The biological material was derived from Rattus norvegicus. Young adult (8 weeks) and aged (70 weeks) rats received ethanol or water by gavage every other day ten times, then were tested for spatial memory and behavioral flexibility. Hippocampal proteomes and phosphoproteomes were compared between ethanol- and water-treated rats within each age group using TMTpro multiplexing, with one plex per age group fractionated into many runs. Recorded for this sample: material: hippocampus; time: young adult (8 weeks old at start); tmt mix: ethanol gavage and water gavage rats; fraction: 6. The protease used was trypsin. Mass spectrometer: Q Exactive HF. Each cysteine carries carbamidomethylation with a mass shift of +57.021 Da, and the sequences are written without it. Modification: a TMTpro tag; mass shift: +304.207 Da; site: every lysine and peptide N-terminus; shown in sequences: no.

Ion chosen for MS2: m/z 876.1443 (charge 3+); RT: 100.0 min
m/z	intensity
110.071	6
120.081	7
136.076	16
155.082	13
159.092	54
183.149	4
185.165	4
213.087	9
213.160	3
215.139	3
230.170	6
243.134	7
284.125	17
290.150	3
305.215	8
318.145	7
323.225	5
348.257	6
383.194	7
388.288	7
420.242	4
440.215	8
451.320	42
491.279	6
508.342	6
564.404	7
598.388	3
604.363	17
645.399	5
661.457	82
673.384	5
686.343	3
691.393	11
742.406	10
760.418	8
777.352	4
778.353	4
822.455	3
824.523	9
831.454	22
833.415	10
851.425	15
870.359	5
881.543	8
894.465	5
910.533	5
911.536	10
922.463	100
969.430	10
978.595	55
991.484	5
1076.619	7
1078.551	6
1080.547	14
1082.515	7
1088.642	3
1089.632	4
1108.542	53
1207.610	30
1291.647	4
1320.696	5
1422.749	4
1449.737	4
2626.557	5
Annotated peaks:
- 136.08: immonium Y
- 155.08: int(PG)
- 159.09: immonium W
- 185.17: int(VI-CO)
- 213.16: int(VI)
- 215.14: int(IE-CO)
- 243.13: int(IE)
- 305.22: cleaved tag
- 318.15: int(PGY)
- 420.24: b1
- 451.32: y1
- 491.28: b2
- 564.40: y2
- 604.36: b3
- 661.46: y3
- 673.38: b4-H2O
- 691.39: b4
- 824.52: y4
- 833.42: b5-H2O
- 851.43: b5
- 881.54: y5
- 894.47: a6
- 922.46: b6
- 978.60: y6
- 1080.55: a7
- 1089.63: y7-NH3
- 1108.54: b7
- 1207.61: b8
- 1320.70: b9
- 1449.74: b10
Sequence: DALSCAWVIEAQPGYPIK
Confidence in the match: almost certain
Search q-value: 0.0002 | Protein: CUB and Sushi multiple domains 2 (Csmd2, A0ABK0LJ80) | Neutral mass: 2625.411 Da | Residues the ladder does not order: A11-Q12